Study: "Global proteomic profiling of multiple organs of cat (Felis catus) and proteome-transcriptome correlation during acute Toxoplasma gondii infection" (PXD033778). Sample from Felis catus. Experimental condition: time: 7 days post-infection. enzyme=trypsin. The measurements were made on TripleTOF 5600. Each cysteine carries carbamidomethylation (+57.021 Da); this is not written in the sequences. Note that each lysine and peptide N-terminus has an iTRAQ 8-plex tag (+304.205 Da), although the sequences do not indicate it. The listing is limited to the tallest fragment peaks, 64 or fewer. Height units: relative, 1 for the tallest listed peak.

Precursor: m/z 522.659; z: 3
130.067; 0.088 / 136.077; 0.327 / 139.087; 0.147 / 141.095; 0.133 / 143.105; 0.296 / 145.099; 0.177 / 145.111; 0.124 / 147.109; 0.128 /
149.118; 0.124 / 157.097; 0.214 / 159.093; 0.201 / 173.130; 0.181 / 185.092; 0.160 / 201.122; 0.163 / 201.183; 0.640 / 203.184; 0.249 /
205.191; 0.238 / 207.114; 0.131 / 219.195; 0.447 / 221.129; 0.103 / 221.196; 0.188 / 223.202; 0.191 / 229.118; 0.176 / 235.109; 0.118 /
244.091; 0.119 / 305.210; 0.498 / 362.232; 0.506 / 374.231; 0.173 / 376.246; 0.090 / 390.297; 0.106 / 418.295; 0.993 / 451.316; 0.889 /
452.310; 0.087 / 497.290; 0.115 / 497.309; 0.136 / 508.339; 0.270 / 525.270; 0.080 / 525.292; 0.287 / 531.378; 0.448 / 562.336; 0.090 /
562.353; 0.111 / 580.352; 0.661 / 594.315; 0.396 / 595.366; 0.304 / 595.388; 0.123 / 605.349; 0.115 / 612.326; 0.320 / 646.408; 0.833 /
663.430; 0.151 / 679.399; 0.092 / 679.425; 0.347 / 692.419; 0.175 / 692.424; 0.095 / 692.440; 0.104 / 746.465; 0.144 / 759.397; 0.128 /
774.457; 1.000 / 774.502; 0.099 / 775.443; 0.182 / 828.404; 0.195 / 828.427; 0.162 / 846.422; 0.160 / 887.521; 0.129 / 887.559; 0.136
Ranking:
1. LLDQIVEK (almost certain, 99%)
PTMs: only the fixed ones
Formula: C57[13C]14H124N16[15N]2O20
Calculated mass: 1564.9650 Da
Bond coverage: 7 of 7
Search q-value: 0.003
Protein: K Homology domain-containing protein (FUBP1, A0ABI7XHV3)
Position in protein: 163-170
Organism: Felis catus
Stretches of unproven order: none
Ions assigned:
130.067; 0.088 <?> / 136.077; 0.327 <?> / 139.087; 0.147 <?> / 141.095; 0.133 <?> / 143.105; 0.296 <?> / 145.099; 0.177 <?> / 145.111; 0.124 <?> / 147.109; 0.128 <?> /
149.118; 0.124 <?> / 157.097; 0.214 <?> / 159.093; 0.201 <?> / 173.130; 0.181 <?> / 185.092; 0.160 <?> / 201.122; 0.163 <?> / 201.183; 0.640 <?> / 203.184; 0.249 <?> /
205.191; 0.238 <?> / 207.114; 0.131 <?> / 219.195; 0.447 <?> / 221.129; 0.103 <?> / 221.196; 0.188 <?> / 223.202; 0.191 <?> / 229.118; 0.176 <?> / 235.109; 0.118 <?> /
244.091; 0.119 <?> / 305.210; 0.498 <cleaved tag> / 362.232; 0.506 <?> / 374.231; 0.173 <?> / 376.246; 0.090 <?> / 390.297; 0.106 <a(1)> / 418.295; 0.993 <b(1)> / 451.316; 0.889 <y(1)> /
452.310; 0.087 <?> / 497.290; 0.115 <?> / 497.309; 0.136 <?> / 508.339; 0.270 <?> / 525.270; 0.080 <?> / 525.292; 0.287 <?> / 531.378; 0.448 <b(2)> / 562.336; 0.090 <?> /
562.353; 0.111 <y(2)-H2O> / 580.352; 0.661 <y(2)> / 594.315; 0.396 <?> / 595.366; 0.304 <?> / 595.388; 0.123 <?> / 605.349; 0.115 <?> / 612.326; 0.320 <?> / 646.408; 0.833 <b(3)> /
663.430; 0.151 <?> / 679.399; 0.092 <?> / 679.425; 0.347 <y(3)> / 692.419; 0.175 <?> / 692.424; 0.095 <?> / 692.440; 0.104 <?> / 746.465; 0.144 <a(4)> / 759.397; 0.128 <?> /
774.457; 1.000 <b(4)> / 774.502; 0.099 <y(4)-H2O> / 775.443; 0.182 <?> / 828.404; 0.195 <?> / 828.427; 0.162 <?> / 846.422; 0.160 <?> / 887.521; 0.129 <?> / 887.559; 0.136 <b(5)>